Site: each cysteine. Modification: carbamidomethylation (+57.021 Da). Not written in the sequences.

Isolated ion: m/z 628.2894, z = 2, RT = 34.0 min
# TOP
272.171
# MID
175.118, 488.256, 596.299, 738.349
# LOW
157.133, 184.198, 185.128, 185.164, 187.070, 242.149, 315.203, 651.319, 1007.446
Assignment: LAGEM[Oxidation]SYGQQR
Chance of being right: 99%
Also possible: none close
Calculated monoisotopic mass: 1254.5663 Da
Intensity explained: 36%
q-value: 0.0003
From protein: Branched chain amino acid ABC transporter ATP binding protein (PA4910, Q9HUQ3)
Stretches of unproven order: L1-A2, E4-M5, G8-Q10
Matched peaks: 157.133 is a2+, 175.118 is y1+, 185.128 is b2+, 242.149 is b3+, 488.256 is y4+, 651.319 is y5+, 738.349 is y6+, 1007.446 is y9-CH4SO+

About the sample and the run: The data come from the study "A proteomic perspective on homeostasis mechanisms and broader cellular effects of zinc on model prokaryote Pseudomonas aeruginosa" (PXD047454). The sample under study is from Pseudomonas aeruginosa PAO1. Experimental condition: material: cells; medium: M9 minimal medium; time: 16 h (mid-log phase). The protein sample was treated with trypsin for digestion. The spectra were recorded on Q Exactive.